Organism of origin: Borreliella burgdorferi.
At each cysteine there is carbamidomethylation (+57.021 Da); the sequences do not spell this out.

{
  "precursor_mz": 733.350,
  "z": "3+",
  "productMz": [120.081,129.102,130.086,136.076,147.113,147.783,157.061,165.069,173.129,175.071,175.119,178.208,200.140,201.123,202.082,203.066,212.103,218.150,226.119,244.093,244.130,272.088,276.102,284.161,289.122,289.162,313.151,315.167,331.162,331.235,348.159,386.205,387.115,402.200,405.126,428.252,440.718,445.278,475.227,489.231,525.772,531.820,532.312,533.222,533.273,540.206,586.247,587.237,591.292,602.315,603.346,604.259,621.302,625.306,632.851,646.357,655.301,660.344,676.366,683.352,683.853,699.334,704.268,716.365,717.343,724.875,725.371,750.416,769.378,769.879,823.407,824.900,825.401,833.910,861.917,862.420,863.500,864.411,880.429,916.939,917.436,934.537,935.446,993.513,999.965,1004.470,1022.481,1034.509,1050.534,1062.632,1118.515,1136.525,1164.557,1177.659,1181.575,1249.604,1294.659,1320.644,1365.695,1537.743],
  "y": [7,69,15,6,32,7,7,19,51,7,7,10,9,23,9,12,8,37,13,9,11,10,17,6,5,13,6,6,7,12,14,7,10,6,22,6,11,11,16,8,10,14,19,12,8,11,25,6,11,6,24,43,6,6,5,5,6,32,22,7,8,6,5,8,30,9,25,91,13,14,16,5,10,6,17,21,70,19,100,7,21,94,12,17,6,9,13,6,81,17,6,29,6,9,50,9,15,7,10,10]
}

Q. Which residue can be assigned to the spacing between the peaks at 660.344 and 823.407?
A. Gap 163.063: tyrosine (Y), residue mass 163.063.

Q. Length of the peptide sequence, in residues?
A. Residues: 21.

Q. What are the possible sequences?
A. SIM[+15.9949]QGQGDALMGIGYGKGENR [99%]

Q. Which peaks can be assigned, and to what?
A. {"immonium Y": 136.076, "a2": 173.129, "y1": 175.119, "b2": 201.123, "GDA internal": 244.093, "b3-CH4SO": 284.161, "y2": 289.162, "KGE internal": 315.167, "b3": 348.159, "y8^2": 440.718, "y4": 475.227, "y10^2": 525.772, "y11^2": 591.292, "y6": 660.344, "y13^2": 683.352, "y13^2 iso1": 683.853, "y15^2": 769.378, "y15^2 iso1": 769.879, "y7": 823.407, "y16-NH3^2": 824.900, "y16-NH3^2 iso1": 825.401, "y17^2": 861.917, "b17^2": 862.420, "y8": 880.429, "y18-H2O^2": 916.939, "y18-NH3^2": 917.436, "y9": 993.513, "y10": 1050.534, "y11-NH3": 1164.557, "y11": 1181.575, "y12": 1294.659, "y13": 1365.695, "y15": 1537.743}

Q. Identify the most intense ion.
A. The identity of the m/z 880.429 peak is y8: the last 8 residues (GYGKGENR), charge 1+.